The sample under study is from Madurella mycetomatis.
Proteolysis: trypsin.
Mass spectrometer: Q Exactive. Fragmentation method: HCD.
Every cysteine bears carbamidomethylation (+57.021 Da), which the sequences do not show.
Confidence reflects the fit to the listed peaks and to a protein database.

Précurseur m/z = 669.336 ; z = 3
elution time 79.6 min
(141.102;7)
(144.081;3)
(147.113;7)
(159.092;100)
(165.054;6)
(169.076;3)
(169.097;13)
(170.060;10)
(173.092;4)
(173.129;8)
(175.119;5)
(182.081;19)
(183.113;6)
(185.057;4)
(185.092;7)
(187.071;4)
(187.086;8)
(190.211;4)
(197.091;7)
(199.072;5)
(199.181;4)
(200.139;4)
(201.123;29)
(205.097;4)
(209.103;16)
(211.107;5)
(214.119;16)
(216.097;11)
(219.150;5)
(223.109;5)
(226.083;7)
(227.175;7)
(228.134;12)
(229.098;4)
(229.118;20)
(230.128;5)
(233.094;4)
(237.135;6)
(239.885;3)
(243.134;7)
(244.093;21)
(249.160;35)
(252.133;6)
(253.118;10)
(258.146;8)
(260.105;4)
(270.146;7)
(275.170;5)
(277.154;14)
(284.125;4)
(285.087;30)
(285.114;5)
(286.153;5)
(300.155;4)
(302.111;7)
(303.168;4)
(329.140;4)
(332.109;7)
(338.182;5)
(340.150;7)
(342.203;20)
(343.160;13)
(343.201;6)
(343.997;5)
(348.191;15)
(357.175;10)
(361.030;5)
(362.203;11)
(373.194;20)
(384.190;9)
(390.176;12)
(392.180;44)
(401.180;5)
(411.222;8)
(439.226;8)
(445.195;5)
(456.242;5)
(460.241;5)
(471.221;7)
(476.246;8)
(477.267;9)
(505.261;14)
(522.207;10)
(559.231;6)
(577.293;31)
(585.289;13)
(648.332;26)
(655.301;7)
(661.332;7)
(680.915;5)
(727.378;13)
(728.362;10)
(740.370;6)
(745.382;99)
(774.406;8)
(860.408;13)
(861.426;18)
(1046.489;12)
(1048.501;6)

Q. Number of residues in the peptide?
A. 17 residues.

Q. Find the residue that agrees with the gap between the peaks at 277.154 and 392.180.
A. They sit 115.026 apart, and that matches aspartate (D) (residue mass 115.027).

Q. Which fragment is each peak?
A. imm(W) at 159.092, y7 at 745.382, b3 at 392.180, a2 at 249.160, y5 at 577.293, int(ID-CO) at 201.123, y6 at 648.332, int(NE) at 244.093, int(IDL) at 342.203, y7 2+ at 373.194, int(ID) at 229.118, b7 at 861.426, b4 at 505.261, b2 at 277.154, y7-H2O at 727.378, int(NEV) at 343.160, y8 at 860.408, int(PA) at 169.097, y9 at 1046.489, int(LN) at 228.134, int(TN) at 216.097, y3 at 362.203, int(LNE) at 357.175, y7-NH3 at 728.362, a4 at 477.267, int(PATN) at 384.190, y4 at 476.246, y2-NH3 at 258.146, int(PAT) at 270.146, int(PATNS) at 471.221, int(WD) at 302.111, int(NE-H2O) at 226.083, int(LL) at 227.175, int(PA-CO) at 141.102, y1 at 147.113, int(PAT-H2O) at 252.133, int(VWD) at 401.180, int(VW) at 286.153, int(DLLN) at 456.242, y2 at 275.170, int(LN-CO) at 200.139, y3-NH3 2+ at 173.092, int(LL-CO) at 199.181, int(DPA) at 284.125

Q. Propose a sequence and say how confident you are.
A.
  YIDLLNEVWDPATNSQK [firm]

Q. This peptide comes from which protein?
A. leucine--tRNA ligase (MMYC01_202298, A0A175W8V1), residues 991 to 1007.

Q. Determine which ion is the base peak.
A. m/z 159.092 is due to imm(W), that is, the immonium ion of tryptophan.

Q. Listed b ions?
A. b2, b3, b4 and b7.

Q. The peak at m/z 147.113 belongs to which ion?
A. m/z 147.113 is labelled y1, which refers to the last residue (K), charge 1+.